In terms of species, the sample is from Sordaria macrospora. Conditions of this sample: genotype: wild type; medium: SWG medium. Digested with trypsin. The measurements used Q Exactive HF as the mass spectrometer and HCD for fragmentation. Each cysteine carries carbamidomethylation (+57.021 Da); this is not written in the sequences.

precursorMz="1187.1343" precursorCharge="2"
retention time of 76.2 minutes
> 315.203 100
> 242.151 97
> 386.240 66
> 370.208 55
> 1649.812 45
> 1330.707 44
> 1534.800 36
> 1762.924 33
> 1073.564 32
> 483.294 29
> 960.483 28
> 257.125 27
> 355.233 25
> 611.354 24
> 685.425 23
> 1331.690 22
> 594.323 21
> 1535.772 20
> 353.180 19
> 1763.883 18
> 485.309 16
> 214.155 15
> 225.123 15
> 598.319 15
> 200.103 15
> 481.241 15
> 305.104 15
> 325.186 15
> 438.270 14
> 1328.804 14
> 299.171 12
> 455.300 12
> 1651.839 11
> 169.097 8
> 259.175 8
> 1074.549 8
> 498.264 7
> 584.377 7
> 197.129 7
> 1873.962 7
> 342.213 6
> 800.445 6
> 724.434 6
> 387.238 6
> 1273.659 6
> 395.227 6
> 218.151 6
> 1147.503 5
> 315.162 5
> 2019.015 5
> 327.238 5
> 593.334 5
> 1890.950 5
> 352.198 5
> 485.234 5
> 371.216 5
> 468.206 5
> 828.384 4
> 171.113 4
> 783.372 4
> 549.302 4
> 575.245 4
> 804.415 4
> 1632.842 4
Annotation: y2 +AK 218.15, y3 +P 315.20, y4 +A 386.24, y5 +V 485.31, y6 +V 584.38, y7 +T 685.43, y8 +D 800.45, y9 +C 960.48, y10 +I 1073.56, y13 +GSI 1330.71, y15 +GF 1534.80, y16 +D 1649.81, y17 +I 1762.92, y18 +Q 1890.95, y20 +GA 2019.02, b2 +IQ 242.15, b3 +L 355.23, b5 +GA 483.29, b6 +Q 611.35, b7 +I 724.43, y18-NH3 1873.96, b2-NH3 225.12, b4-NH3 395.23, b6-H2O 593.33, b6-NH3 594.32, a2 214.16, a3 327.24, a5 455.30, AP internal 169.10, LG internal 171.11, AQ internal 200.10, GAQ internal 257.13, QLG internal 299.17, QLGA internal 370.21
Interpretation: IQLGAQIDGFGSIICDTVVAPAK (prob. 0.99)
Modifications: only the fixed ones
Chemical formula: C105H173N27O33S
Error: +5.5 ppm
Intensity explained: 75%
Cleavages seen: 16 of 22
From protein: Curved DNA-binding protein (SMACR_01860, A0A8S8ZYR5)
Protein positions: 112-134
Protein's organism: Sordaria macrospora
Precursor neutral mass: 2372.254 Da